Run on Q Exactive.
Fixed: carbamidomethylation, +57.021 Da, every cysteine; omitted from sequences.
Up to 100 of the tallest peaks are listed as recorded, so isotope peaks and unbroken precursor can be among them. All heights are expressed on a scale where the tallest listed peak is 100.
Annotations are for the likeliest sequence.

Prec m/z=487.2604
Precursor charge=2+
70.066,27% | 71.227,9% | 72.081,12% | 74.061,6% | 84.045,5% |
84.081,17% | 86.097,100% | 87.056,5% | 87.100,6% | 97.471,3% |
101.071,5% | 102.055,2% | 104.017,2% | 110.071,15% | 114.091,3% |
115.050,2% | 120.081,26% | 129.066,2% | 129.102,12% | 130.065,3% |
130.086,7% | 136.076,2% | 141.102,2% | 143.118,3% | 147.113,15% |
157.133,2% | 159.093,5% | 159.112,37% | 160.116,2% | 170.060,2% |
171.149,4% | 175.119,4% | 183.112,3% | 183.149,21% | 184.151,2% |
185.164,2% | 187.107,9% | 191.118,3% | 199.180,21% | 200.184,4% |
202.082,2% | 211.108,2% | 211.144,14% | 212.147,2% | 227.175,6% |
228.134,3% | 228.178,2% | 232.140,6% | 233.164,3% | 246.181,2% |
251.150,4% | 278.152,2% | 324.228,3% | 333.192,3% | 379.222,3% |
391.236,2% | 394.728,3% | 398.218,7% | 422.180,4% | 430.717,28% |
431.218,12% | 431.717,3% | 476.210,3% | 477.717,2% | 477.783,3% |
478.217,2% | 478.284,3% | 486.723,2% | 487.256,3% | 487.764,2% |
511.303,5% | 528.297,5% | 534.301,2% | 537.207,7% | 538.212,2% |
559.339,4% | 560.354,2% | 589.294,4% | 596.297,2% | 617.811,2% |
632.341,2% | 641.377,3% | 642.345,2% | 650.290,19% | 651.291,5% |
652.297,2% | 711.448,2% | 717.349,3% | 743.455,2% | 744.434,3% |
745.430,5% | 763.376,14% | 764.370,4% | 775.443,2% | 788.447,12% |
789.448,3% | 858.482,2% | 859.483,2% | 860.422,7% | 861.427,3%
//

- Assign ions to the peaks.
  * 175.119 = y1+ +R
* 422.180 = y3+ +CS
* 537.207 = y4+ +D
* 650.290 = y5+ +L
* 763.376 = y6+ +L
* 860.422 = y7+ +P
* 430.717 = y7++
* 211.144 = b2+ +IP
* 324.228 = b3+ +L
* 183.149 = a2+
* 487.256 = precursor++
* 70.066 = Imm-P
* 86.097 = Imm-L/I
* 87.100 = Imm-L/I iso1
* 184.151 = a2+ iso1
* 212.147 = b2+ iso1
* 431.218 = y7++ iso1
* 431.717 = y7++ iso2
* 487.764 = precursor++ iso1
* 538.212 = y4+ iso1
* 651.291 = y5+ iso1
* 652.297 = y5+ iso2
* 764.370 = y6+ iso1
* 861.427 = y7+ iso1

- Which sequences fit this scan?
  IPLLDCSR [confident, 99%]

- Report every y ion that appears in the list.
  y1, y3, y4, y5, y6 and y7.

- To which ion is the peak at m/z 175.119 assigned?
  Assignment for m/z 175.119: y1+, i.e. the last residue (R), charge 1+.

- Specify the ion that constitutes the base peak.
  The ion Imm-L/I gives the peak at m/z 86.097; it corresponds to the immonium ion of leucine or isoleucine.

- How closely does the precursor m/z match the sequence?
  That is an error of 0.0 ppm, since the calculated m/z is 487.2604.